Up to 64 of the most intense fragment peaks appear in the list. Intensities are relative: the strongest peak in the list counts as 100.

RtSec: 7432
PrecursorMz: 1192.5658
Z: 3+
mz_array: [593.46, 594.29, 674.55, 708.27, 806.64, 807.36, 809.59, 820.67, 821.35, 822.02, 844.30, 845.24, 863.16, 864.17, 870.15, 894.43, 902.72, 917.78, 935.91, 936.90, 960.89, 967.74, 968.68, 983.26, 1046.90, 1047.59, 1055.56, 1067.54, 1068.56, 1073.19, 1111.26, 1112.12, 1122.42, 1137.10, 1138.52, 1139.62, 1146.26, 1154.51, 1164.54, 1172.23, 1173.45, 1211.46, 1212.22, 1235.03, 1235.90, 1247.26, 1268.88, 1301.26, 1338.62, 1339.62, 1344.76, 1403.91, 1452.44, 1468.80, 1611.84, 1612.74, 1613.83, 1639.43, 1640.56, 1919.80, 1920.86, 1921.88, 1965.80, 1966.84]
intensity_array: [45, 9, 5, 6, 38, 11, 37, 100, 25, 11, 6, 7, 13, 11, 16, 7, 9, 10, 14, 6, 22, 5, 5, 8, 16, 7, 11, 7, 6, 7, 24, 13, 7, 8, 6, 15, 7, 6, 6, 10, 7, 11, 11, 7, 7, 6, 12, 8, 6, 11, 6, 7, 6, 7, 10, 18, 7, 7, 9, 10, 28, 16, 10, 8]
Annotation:
674.55,y4
894.43,y6 +GY
1154.51,y8 +PY
1611.84,y13
806.64,y13 2+
863.16,y14 2+ +L
1164.54,y20 2+
708.27,b4
809.59,b12 2+
983.26,b15 2+ +SFL
1139.62,b18 2+ +PSE
1211.46,y9 or b20 2+
Peptide: [TMT6plex]-M[Oxidation]ETTFYDDALNASFLPSESGPYGYSNPK[TMT6plex]
Estimated probability: 90%
Also possible: n/a
Modifications: a TMT 6/10/11-plex tag on the N-terminus, oxidation on M1 and a TMT 6/10/11-plex tag on K28 | Elemental formula: C155[13C]8H237N33[15N]2O53S | Theoretical neutral mass: 3574.6856 Da | Protein match: Transcription factor Jun (JUN, P05412) | Location: 5-32 | Observed mass: 3574.676 Da | Order not shown by the fragments: M1-T4, F5-D8, A9-A12, S13-F14, P16-E18, S19-G20, P21-Y22, G23-Y24, S25-K28

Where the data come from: Source organism: Homo sapiens. Experimental condition: fraction: 2. Digestion enzyme: trypsin. Acquisition details: instrument Orbitrap Fusion Lumos, fragmentation CID. Fragment masses are of low resolution, good to about 0.5 m/z.